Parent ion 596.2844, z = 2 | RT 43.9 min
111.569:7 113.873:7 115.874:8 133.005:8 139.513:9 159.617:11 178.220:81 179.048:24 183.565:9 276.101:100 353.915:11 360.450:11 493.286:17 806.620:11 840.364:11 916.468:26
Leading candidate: M(+15.99)QM(+15.99)ELSHKR
Confidence: weak, 60%
Alternative assignments: nothing close
Observed mass: 1190.554 Da
Identified fragments: 276.101: b2, 916.468: y7

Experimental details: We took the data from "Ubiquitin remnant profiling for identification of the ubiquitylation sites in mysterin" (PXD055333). The sample under study is from Homo sapiens. The sample: strain: HEK293T; material: cells; extract: K-ε-GG ubiquitin remnant peptide enrichment. The protease used was trypsin. Recorded with HCD fragmentation (instrument: Orbitrap Fusion Lumos).